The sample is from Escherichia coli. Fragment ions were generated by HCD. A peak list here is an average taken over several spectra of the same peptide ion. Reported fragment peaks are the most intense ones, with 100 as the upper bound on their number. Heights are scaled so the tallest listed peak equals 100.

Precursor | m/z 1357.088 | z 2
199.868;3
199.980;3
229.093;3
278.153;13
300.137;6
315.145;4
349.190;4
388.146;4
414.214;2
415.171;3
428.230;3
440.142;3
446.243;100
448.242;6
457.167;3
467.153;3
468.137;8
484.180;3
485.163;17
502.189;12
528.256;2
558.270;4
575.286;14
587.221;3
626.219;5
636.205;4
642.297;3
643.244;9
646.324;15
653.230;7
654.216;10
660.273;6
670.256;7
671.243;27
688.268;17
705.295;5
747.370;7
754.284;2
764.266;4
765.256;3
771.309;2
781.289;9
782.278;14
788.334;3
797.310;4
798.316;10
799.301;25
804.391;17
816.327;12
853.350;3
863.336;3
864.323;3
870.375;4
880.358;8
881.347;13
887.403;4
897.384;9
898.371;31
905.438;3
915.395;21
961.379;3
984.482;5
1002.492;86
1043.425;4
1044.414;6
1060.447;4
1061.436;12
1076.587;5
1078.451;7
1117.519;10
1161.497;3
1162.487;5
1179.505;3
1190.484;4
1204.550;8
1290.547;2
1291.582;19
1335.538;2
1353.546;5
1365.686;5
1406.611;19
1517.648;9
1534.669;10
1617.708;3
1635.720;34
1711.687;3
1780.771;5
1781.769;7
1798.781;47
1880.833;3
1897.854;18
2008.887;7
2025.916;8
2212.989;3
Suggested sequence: TGDNNWQVYTQDSSDPTGTAEPAMK
Reliability: very high, 99%
Modified residues: none
Molecular formula: C113H169N31O45S
Fragment ions: 446.243 -> y4, 1002.492 -> y10, 1798.781 -> y17, 1635.720 -> y16, 898.371 -> b8-NH3, 671.243 -> b6-NH3, 799.301 -> b7-NH3, 915.395 -> b8, 1406.611 -> y14, 1291.582 -> y13, 1897.854 -> y18, 485.163 -> b5-NH3, 688.268 -> b6, 804.391 -> y8, 646.324 -> y6, 575.286 -> y5, 278.153 -> y2, 816.327 -> b7, 1061.436 -> b9-NH3, 502.189 -> b5, 1534.669 -> y15, 1117.519 -> y11, 798.316 -> b7-H2O, 1517.648 -> y15-NH3, 897.384 -> b8-H2O, 1204.550 -> y12, 2025.916 -> y19, 1078.451 -> b9, 670.256 -> b6-H2O, 1781.769 -> y17-NH3, 747.370 -> y7, 2008.887 -> y19-NH3, 660.273 -> a6, 300.137 -> internal-PAM, 984.482 -> y10-H2O, 1780.771 -> y17-H2O, 1162.487 -> b10-NH3, 315.145 -> internal-WQ, 349.190 -> y3, 1060.447 -> b9-H2O, 388.146 -> b4, 887.403 -> a8, 484.180 -> b5-H2O, 1617.708 -> y16-H2O, 1711.687 -> b15, 415.171 -> internal-NNW, 1179.505 -> b10, 905.438 -> y9, 1880.833 -> y18-NH3, 229.093 -> internal-NN, 788.334 -> a7, 428.230 -> y4-H2O, 1161.497 -> b10-H2O, 1290.547 -> b11-NH3, 528.256 -> internal-NWQV, 414.214 -> internal-WQV